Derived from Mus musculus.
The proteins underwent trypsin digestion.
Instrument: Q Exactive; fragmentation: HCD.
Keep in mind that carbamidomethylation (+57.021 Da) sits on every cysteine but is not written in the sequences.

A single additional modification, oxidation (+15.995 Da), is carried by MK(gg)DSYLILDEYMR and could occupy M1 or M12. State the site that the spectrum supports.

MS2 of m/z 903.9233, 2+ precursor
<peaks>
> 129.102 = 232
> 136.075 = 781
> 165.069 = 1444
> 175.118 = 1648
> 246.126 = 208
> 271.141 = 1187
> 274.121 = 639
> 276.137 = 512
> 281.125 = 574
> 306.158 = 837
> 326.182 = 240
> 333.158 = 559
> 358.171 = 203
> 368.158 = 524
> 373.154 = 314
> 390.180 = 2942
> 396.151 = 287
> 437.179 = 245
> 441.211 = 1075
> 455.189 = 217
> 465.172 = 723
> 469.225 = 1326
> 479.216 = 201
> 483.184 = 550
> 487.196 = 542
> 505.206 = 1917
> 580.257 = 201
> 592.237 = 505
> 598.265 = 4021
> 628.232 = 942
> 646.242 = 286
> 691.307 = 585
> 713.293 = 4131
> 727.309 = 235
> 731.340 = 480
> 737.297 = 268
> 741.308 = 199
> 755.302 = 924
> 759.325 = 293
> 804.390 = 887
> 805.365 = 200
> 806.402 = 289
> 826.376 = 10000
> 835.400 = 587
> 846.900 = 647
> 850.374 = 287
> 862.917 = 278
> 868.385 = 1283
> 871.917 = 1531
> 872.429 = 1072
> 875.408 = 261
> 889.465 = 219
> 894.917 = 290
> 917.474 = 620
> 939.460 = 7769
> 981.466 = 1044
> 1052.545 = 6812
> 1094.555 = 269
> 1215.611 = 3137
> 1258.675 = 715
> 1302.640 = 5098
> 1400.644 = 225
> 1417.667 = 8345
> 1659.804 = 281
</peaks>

Fits M1, not M12: y6 at 826.376, y7 at 939.460 and y11 at 1417.667. Result: site M1, M(ox)K(gg)DSYLILDEYMR.

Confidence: 99%
What each peak is:
  826.376 y6
  1417.667 y11
  939.460 y7
  1052.545 y8
  1302.640 y10
  713.293 y5
  598.265 y4
  1215.611 y9
  390.180 b2
  505.206 b3
  175.118 y1
  469.225 y3
  868.385 b6
  441.211 b3-CH4SO
  981.466 b7
  755.302 b5
  804.390 b6-CH4SO
  306.158 y2
  136.075 immonium Y
  917.474 b7-CH4SO
  691.307 b5-CH4SO
  487.196 b3-H2O
  592.237 b4
  373.154 b2-NH3
  894.917 precursor-H2O²⁺
  850.374 b6-H2O
  1659.804 y12
  1094.555 b8
  737.297 b5-H2O
  326.182 b2-CH4SO
  727.309 a5
  1400.644 y11-NH3
  358.171 int K(gg)D
  580.257 y4-H2O
  479.216 int DSYL